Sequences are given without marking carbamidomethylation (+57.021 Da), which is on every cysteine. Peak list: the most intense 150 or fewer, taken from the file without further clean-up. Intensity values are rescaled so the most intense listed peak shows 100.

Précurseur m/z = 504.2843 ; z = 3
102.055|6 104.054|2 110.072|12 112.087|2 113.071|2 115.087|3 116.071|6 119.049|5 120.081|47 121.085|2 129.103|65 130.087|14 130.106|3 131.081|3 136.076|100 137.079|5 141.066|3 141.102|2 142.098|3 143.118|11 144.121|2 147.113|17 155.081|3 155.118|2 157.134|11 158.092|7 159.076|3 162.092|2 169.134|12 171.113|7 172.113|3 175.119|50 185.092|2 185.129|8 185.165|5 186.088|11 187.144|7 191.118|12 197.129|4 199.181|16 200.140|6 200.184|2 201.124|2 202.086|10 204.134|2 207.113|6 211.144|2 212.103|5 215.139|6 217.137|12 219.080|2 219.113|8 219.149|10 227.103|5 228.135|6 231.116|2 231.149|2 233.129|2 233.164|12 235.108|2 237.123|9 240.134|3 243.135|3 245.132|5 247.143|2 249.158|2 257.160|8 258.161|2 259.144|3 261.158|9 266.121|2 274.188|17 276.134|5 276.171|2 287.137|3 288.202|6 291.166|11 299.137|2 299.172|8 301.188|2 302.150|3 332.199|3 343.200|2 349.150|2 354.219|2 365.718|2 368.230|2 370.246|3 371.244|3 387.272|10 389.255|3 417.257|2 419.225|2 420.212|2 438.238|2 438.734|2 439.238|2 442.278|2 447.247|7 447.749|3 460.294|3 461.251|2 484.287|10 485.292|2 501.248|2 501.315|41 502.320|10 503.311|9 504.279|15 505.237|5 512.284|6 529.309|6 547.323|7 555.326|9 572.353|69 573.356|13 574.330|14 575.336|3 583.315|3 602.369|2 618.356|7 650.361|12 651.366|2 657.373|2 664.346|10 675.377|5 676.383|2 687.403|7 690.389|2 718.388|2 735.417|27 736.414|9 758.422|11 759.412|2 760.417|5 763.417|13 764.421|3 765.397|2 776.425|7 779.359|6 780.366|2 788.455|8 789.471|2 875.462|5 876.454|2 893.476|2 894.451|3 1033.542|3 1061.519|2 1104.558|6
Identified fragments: 175.12 = y1, 274.19 = y2, 387.27 = y3, 501.32 = y4, 572.35 = y5, 735.42 = y6, 893.48 = y8, 447.25 = y8(2+), 276.17 = b2, 389.26 = b3, 460.29 = b4, 547.32 = b5, 618.36 = b6, 675.38 = b7, 776.43 = b8, 158.09 = y1-NH3, 257.16 = y2-NH3, 370.25 = y3-NH3, 484.29 = y4-NH3, 555.33 = y5-NH3, 718.39 = y6-NH3, 876.45 = y8-NH3, 438.24 = y8-H2O(2+), 438.73 = y8-NH3(2+), 1033.54 = y10-H2O, 259.14 = b2-NH3, 371.24 = b3-H2O, 442.28 = b4-H2O, 529.31 = b5-H2O, 657.37 = b7-H2O, 758.42 = b8-H2O, 759.41 = b8-NH3, 461.25 = b9-H2O(2+), 131.08 = int AS-CO, 141.07 = int AS-H2O, 157.13 = int IA-CO, 159.08 = int AS, 185.13 = int IA, 186.09 = int AN, 200.14 = int NL-CO, 207.11 = int YA-CO, 228.14 = int NL, 233.16 = int FI-CO, 235.11 = int YA, 261.16 = int FI, 287.14 = int ASAG, 299.17 = int ANL, 332.20 = int FIA, 343.20 = int IASA, 349.15 = int YAN, 112.09 = imm(R-NH3), 120.08 = imm(F), 136.08 = imm(Y), 121.09 = imm(F) M+1, 137.08 = imm(Y) M+1, 258.16 = y2-NH3 M+1, 439.24 = y8-NH3(2+) M+1, 447.75 = y8(2+) M+1, 485.29 = y4-NH3 M+1, 502.32 = y4 M+1, 573.36 = y5 M+1, 676.38 = b7 M+1, 736.41 = y6 M+1
First choice: KFIASAGTYANLVR - 99%
Molecular formula: C69H111N19O19; Precursor error: +0.5 ppm; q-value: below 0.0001; Protein: ATP-binding cassette sub-family F member 2 (NCU08920, Q1K670); Protein positions: 337-350; Organism: Neurospora crassa; Measured neutral mass: 1509.831 Da; Residues whose order the peaks leave open: K1-F2

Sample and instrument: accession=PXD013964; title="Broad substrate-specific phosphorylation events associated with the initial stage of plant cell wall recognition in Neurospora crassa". The origin of the sample is Neurospora crassa. Sample details: strain: FGSC 2489; genotype: wild type; medium: Vogel's salts, pre-grown on 2% sucrose; treatment: D-galacturonic acid + L-rhamnose; dose: 1 mM each; time: 2 minute. The peptides come from proteins digested with trypsin. What were the spectra measured on? Q Exactive.